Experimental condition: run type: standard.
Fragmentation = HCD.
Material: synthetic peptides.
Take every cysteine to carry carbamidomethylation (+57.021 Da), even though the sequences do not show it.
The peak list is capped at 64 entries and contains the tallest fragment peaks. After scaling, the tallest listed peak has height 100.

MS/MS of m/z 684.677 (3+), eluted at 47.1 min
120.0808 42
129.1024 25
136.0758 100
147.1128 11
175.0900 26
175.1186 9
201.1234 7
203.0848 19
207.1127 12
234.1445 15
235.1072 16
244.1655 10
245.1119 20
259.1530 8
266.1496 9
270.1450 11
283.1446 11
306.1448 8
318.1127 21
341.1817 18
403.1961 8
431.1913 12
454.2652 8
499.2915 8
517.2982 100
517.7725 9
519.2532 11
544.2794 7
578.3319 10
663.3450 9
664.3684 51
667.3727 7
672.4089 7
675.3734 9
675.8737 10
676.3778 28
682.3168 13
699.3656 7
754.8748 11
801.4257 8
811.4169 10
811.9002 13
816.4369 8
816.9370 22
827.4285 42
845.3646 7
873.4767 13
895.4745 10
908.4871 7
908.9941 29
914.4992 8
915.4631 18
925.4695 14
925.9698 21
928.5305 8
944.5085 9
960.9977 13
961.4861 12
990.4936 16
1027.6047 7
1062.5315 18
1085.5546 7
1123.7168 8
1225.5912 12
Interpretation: MADLIKQDFYYFPSVSK
ID confidence: near certain
Modifications: none
Intensity explained: 61%
Cleavages seen: 12 of 16
Measured neutral mass: 2051.009 Da
Residues whose order the peaks leave open: K6-D8, P13-V15
Peak labels:
* 120.0808 = immonium F
* 129.1024 = y1-H2O
* 136.0758 = immonium Y
* 147.1128 = y1
* 175.0900 = a2
* 203.0848 = b2
* 234.1445 = y2
* 259.1530 = y5++
* 318.1127 = b3
* 431.1913 = b4
* 499.2915 = y5-H2O
* 517.2982 = y5
* 519.2532 = internal-KQDF
* 544.2794 = b5
* 664.3684 = y6
* 682.3168 = y11-NH3++
* 754.8748 = y12++
* 811.4169 = y13++
* 827.4285 = y7
* 915.4631 = b8
* 925.4695 = y15++
* 925.9698 = y15++ isotope
* 960.9977 = y16++
* 990.4936 = y8
* 1062.5315 = b9
* 1225.5912 = b10